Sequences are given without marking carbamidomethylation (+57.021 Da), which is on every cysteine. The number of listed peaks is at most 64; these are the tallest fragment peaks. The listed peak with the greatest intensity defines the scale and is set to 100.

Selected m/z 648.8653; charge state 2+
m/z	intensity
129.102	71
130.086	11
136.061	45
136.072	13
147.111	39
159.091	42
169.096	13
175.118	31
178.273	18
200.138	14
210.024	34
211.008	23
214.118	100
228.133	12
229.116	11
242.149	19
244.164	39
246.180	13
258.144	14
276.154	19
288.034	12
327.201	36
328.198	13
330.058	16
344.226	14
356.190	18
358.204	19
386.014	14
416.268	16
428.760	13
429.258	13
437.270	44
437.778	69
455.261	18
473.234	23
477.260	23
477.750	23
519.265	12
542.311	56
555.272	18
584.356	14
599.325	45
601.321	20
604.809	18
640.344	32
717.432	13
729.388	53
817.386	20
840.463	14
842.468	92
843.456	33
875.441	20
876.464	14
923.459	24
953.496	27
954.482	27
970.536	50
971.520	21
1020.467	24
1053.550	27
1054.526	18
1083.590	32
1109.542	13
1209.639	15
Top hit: VNLQIQKDNPK, 99%
Mods: none; Theoretical neutral mass: 1295.7197 Da; Bond coverage: 10 of 10; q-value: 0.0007; Protein's organism: Mus musculus; Precursor neutral mass: 1295.716 Da; Specificity: one end was not made by the enzyme; Stretches of unproven order: none
Ions assigned: 214.118 -> b2 | 842.468 -> y7 | 129.102 -> y1-H2O | 542.311 -> y9²⁺ | 729.388 -> y6 | 970.536 -> y8 | 599.325 -> y10²⁺ | 147.111 -> y1 | 244.164 -> y2 | 327.201 -> b3 | 1083.590 -> y9 | 640.344 -> precursor-NH3²⁺ | 953.496 -> y8-NH3 | 1053.550 -> b9 | 477.260 -> y8-NH3²⁺ | 473.234 -> y4 | 601.321 -> y5 | 242.149 -> internal LQ | 358.204 -> y3 | 356.190 -> y6-H2O²⁺ | 455.261 -> b4 | 200.138 -> internal NL-CO | 228.133 -> internal NL | 130.086 -> y1-NH3

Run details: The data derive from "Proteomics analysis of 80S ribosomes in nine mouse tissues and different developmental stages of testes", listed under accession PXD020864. Species: Mus musculus. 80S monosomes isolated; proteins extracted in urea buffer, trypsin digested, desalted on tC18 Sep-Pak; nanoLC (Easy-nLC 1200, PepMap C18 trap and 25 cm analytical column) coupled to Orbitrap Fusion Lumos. Recorded for this sample: material: kidney; time: adult; extract: 80S ribosome (monosome) proteins. Proteins were subjected to digestion with trypsin. MS2 spectra: HCD, acquired on Orbitrap Fusion Lumos.